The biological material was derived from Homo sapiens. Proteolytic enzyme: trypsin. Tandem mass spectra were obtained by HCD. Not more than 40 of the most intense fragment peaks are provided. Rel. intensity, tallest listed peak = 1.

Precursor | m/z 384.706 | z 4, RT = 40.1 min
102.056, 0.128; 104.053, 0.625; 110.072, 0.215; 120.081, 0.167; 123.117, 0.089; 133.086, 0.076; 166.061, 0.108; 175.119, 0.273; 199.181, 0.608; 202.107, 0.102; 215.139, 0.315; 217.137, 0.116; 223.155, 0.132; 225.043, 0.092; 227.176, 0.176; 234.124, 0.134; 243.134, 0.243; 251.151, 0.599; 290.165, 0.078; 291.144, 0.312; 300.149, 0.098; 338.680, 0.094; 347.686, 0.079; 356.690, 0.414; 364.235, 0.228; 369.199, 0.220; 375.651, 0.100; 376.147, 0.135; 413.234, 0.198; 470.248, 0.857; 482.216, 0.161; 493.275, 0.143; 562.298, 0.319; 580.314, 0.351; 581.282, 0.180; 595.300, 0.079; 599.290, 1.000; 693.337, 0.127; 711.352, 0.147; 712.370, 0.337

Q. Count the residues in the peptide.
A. A total of 13 residues.

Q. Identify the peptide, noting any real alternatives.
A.
#1 LHLESMLLETGHR (confident)

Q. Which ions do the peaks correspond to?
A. 102.056 [E immonium], 104.053 [M immonium], 110.072 [H immonium], 175.119 [y1+], 199.181 [internal-LL-CO], 215.139 [internal-LE-CO], 223.155 [a2+], 227.176 [internal-LL], 243.134 [internal-LE], 251.151 [b2+], 291.144 [y5-H2O++], 300.149 [y5++], 347.686 [y6-H2O++], 356.690 [y6++], 364.235 [b3+], 369.199 [y3+], 413.234 [y7++], 470.248 [y4+], 493.275 [b4+], 562.298 [b5-H2O+], 580.314 [b5+], 581.282 [y5-H2O+], 599.290 [y5+], 693.337 [b6-H2O+], 711.352 [b6+], 712.370 [y6+]

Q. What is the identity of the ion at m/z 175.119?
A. The identity of the m/z 175.119 peak is y1+: the last residue (R), charge 1+.

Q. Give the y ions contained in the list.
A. y1, y3, y4, y5, y6 and y7.